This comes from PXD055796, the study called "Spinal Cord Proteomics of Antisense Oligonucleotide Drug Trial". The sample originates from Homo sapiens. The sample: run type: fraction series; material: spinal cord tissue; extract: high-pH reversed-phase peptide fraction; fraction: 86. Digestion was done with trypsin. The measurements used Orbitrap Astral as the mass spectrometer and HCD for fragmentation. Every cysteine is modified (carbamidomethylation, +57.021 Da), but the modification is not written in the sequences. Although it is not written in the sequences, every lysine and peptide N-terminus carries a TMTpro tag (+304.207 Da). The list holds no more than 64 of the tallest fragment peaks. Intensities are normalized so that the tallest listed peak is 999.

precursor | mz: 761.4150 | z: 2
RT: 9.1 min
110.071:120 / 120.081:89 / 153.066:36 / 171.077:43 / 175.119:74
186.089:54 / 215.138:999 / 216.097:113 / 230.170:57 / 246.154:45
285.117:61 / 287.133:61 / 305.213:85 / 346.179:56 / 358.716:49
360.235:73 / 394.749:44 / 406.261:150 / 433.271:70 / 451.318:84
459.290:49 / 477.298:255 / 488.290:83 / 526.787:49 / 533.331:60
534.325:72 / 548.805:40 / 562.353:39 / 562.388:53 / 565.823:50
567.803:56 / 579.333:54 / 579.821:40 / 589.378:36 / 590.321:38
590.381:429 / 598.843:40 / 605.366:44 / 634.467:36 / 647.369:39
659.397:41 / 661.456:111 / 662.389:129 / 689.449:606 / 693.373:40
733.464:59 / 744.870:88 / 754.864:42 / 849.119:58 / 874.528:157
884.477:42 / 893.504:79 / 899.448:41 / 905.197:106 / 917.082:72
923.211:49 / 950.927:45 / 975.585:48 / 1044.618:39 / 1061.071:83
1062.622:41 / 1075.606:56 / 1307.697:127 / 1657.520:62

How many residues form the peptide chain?
Its length is 12 residues.

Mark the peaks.
y2 +PV 215.138
y3 +M 346.179
b1 +T 406.261
b2 +A 477.298
b3 +L 590.381
b4 +V 689.449
b6 +AN 874.528
b7 +T 975.585
b8 +S 1062.622
b10 +NM 1307.697
b2-H2O 459.290
a3 562.388
a4 661.456
internal-AN 186.089
internal-NT 216.097
internal-ANT 287.133
whole tag 305.213

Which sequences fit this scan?
TALVANTSNMPV
P(correct): 0.99

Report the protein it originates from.
V-type proton ATPase catalytic subunit A (ATP6V1A, P38606), residues 309 to 320.

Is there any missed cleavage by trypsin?
No site was missed.

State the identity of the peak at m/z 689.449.
The peak at m/z 689.449 comes from b4, that is, the first 4 residues (TALV), charge 1+.